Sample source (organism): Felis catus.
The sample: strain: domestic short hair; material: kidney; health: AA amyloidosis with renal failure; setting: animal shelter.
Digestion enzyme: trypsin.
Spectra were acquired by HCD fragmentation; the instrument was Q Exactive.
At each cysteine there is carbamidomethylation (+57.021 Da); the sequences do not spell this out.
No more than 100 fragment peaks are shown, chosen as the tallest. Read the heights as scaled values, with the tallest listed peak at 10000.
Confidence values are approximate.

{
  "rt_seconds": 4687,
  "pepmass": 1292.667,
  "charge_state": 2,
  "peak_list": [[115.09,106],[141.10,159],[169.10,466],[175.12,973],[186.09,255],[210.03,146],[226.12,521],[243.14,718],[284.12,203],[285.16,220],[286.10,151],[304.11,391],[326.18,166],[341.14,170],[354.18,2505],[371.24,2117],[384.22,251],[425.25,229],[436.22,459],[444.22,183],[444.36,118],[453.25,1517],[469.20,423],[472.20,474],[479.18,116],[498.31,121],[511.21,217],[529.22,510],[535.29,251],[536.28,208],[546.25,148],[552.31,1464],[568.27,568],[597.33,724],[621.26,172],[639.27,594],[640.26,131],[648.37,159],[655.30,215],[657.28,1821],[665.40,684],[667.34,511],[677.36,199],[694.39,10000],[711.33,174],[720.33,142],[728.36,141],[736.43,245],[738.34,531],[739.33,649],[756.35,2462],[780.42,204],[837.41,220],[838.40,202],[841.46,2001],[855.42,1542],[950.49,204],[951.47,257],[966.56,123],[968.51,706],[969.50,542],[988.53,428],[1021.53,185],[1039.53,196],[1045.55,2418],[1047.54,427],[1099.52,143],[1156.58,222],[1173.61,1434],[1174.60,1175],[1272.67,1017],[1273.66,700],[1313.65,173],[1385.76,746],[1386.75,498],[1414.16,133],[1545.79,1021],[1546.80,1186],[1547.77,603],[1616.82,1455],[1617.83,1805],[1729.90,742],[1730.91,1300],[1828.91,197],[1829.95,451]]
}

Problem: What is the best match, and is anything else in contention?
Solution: TSDPAGQVVIACLVQGFFPPEPVR (confidence 0.99)

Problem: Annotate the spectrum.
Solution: 175.12 y1, 371.24 y3, 597.33 y5, 694.39 y6, 841.46 y7, 988.53 y8, 1045.55 y9, 1173.61 y10, 1272.67 y11, 1385.76 y12, 1545.79 y13, 1616.82 y14, 1729.90 y15, 304.11 b3, 472.20 b5, 529.22 b6, 657.28 b7, 756.35 b8, 855.42 b9, 968.51 b10, 1039.53 b11, 677.36 y6-NH3, 1156.58 y10-NH3, 286.10 b3-H2O, 511.21 b6-H2O, 639.27 b7-H2O, 640.26 b7-NH3, 738.34 b8-H2O, 739.33 b8-NH3, 837.41 b9-H2O, 838.40 b9-NH3, 950.49 b10-H2O, 951.47 b10-NH3, 1021.53 b11-H2O, 728.36 a8, 141.10 PA-CO internal, 169.10 PA internal, 186.09 GQ internal, 226.12 PAG internal, 284.12 DPA internal, 285.16 GQV internal, 341.14 DPAG internal, 354.18 PAGQ internal, 384.22 GQVV internal, 453.25 PAGQV internal, 552.31 PAGQVV internal, 1546.80 y13 13C, 1617.83 y14 13C, 1730.91 y15 13C

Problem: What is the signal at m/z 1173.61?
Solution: The peak at m/z 1173.61 comes from y10, that is, the last 10 residues (QGFFPPEPVR), charge 1+.